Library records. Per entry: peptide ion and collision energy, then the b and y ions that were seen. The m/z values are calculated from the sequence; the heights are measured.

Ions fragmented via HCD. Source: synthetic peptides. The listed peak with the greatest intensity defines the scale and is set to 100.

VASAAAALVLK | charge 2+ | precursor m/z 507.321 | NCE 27
147.113 3 y1
171.113 46 b2
258.145 10 b3
260.197 5 y2
329.182 3 b4
343.234 2 y7++
359.265 4 y3
378.753 1 y8++
400.219 4 b5
422.269 5 y9++
457.787 2 y10++
471.256 1 b6
472.349 4 y4
542.293 1 b7
543.386 11 y5
614.424 29 y6
655.377 2 b8
685.461 44 y7
754.446 1 b9
756.498 20 y8
843.530 100 y9
914.567 25 y10

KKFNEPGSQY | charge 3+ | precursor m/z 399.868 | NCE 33
129.102 27 b2++
182.081 100 y1
257.197 7 b2
310.140 2 y2
324.179 3 b5++
372.706 3 b6++
401.216 6 b7++
404.266 6 b3
444.732 9 b8++
518.309 4 b4
647.351 28 b5
801.425 8 b7
888.457 5 b8

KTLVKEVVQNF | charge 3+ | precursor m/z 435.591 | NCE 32
166.086 100 y1
230.150 10 b2
280.129 10 y2
343.234 11 b3
350.224 7 b6++
399.758 22 b7++
442.302 24 b4
449.292 8 b8++
570.397 8 b5
699.440 11 b6
798.508 19 b7
897.577 6 b8

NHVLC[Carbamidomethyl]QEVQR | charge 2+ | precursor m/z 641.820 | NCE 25
175.119 10 y1
252.109 86 b2
303.178 9 y2
351.178 57 b3
402.246 5 y3
464.262 14 b4
531.289 9 y4
584.798 24 y9++
624.292 20 b5
659.347 12 y5
819.378 47 y6
932.462 100 y7
980.462 6 b8
1031.530 82 y8
1108.520 5 b9

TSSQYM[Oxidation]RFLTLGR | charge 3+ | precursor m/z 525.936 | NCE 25
175.119 1 y1
189.087 23 b2
223.640 1 y4++
232.140 1 y2
276.119 1 b3
280.182 1 y5++
345.224 3 y3
404.178 1 b4
431.767 4 y7++
435.692 1 b7++
446.272 15 y4
505.284 4 y8++
509.227 2 b8++
559.356 4 y5
565.769 2 b9++
567.241 1 b5
586.816 28 y9++
616.292 1 b10++
650.845 19 y10++
694.361 100 y11++
737.877 27 y12++
870.377 1 b7
1017.446 1 b8

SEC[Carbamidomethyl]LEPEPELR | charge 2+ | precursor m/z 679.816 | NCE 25
175.119 3 y1
217.082 6 b2
288.203 2 y2
370.701 1 y6++
377.113 25 b3
417.246 1 y3
435.222 1 y7++
490.197 11 b4
514.298 11 y4
571.779 12 y9++
619.239 18 b5
636.300 1 y10++
643.341 1 y5
716.292 1 b6
740.394 100 y6
845.335 1 b7
869.436 24 y7
942.387 1 b8
982.520 10 y8
1071.430 1 b9
1142.551 4 y9

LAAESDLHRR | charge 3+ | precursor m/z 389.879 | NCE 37
175.119 76 y1
185.128 26 b2
234.643 11 y3++
256.166 1 b3
291.185 100 y4++
331.220 6 y2
348.699 6 y5++
392.215 42 y6++
456.736 18 y7++
468.279 8 y3
492.254 55 y8++
527.773 57 y9++
581.363 7 y4
587.267 1 b6
783.422 4 y6
912.465 1 y7

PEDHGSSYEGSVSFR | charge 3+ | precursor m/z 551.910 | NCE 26
175.119 6 y1
227.103 3 b2
254.648 3 y4++
298.164 4 y5++
312.125 10 b6++
322.187 6 y2
326.674 2 y6++
355.641 12 b7++
391.196 2 y7++
409.219 47 y3
437.172 13 b8++
472.727 4 y8++
479.188 5 b4
501.694 55 b9++
508.288 25 y4
530.204 20 b10++
573.720 7 b11++
595.320 20 y5
623.242 8 b6
652.341 100 y6
710.274 17 b7
778.834 5 y14++
781.384 27 y7
873.337 13 b8
944.447 4 y8
1002.380 7 b9
1059.401 3 b10
1146.433 4 b11

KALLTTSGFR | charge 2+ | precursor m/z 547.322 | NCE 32
175.119 12 y1
200.139 28 b2
313.223 31 b3
322.187 2 y2
334.672 1 y6++
379.209 7 y3
391.214 1 y7++
426.307 25 b4
447.756 1 y8++
466.241 15 y4
527.355 4 b5
567.289 36 y5
628.403 1 b6
668.336 100 y6
715.435 1 b7
772.456 1 b8
781.420 70 y7
894.504 76 y8
919.525 1 b9
965.541 70 y9

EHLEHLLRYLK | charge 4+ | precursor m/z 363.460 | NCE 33
147.113 100 y1
260.197 10 y2
267.109 67 b2
314.868 15 y7+++
346.726 39 y5++
380.193 51 b3
397.880 6 b9+++
403.268 34 y6++
423.260 10 y3
435.575 15 b10+++
441.263 5 y10+++
471.798 29 y7++
509.235 6 b4
536.319 5 y8++
579.361 20 y4
692.445 57 y5
805.529 35 y6

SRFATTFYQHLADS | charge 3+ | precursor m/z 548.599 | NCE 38
106.050 100 y1
221.077 46 y2
244.140 13 b2
391.209 16 b3
462.246 38 b4
542.257 46 y5
563.294 33 b5
620.299 55 b10++
664.341 74 b6
811.410 52 b7
833.379 23 y7
974.473 16 b8
1102.532 60 b9

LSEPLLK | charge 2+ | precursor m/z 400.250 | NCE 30
147.113 9 y1
201.123 13 b2
235.670 1 y4++
260.197 18 y2
330.166 1 b3
373.281 4 y3
427.219 10 b4
470.334 62 y4
540.303 9 b5
599.376 19 y5
686.408 100 y6

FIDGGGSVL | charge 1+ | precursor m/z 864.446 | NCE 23
489.267 15 y6
490.230 11 b5
547.251 19 b6
604.294 30 y7
634.283 56 b7
733.352 100 b8